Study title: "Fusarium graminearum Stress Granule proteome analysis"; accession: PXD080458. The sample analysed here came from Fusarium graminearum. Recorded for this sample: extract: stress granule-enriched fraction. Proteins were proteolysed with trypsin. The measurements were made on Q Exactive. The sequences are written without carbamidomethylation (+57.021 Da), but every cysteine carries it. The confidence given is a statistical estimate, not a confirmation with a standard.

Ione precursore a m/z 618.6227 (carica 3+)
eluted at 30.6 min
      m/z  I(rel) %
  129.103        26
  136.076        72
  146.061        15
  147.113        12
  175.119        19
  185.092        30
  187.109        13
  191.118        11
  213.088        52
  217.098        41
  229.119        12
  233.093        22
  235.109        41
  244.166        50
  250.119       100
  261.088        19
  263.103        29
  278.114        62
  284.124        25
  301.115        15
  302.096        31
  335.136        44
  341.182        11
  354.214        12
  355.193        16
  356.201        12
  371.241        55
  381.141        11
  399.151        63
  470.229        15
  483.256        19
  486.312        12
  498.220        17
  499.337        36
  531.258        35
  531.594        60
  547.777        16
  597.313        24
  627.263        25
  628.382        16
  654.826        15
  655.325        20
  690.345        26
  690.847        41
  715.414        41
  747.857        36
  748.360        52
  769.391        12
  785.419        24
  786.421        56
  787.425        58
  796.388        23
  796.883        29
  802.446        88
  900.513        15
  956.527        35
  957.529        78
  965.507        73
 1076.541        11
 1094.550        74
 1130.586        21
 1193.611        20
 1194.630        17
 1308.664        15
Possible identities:
#1 FDPDADVEYSSEKPVR (99%)
PTMs: none
Formula: C81H120N20O30
Error: -0.9 ppm
Matched intensity: 56%
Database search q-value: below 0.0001
Species: Gibberella zeae
Order taken from the database: F1-D2, P14-V15
Ion assignments: 802.446 [y7]; 1094.550 [y9]; 965.507 [y8]; 136.076 [immonium Y]; 399.151 [internal DPDA]; 531.594 [y14 3+ iso1]; 371.241 [y3]; 748.360 [y13 2+ iso1]; 235.109 [a2]; 715.414 [y6]; 690.847 [y12 2+ iso1]; 747.857 [y13 2+]; 499.337 [y4]; 531.258 [y14 3+]; 302.096 [internal DAD]; 796.883 [y14 2+ iso1]; 263.103 [b2]; 690.345 [y12 2+]; 627.263 [internal PDADVE]; 284.124 [internal PDA]; 785.419 [y7-NH3]; 597.313 [y10 2+]; 796.388 [y14 2+]; 655.325 [y11 2+ iso1]; 1193.611 [y10]; 483.256 [y8 2+]; 175.119 [y1]; 498.220 [internal PDADV]; 547.777 [y9 2+]; 628.382 [y5]; 654.826 [y11 2+]; 354.214 [y3-NH3]; 1076.541 [y9-H2O]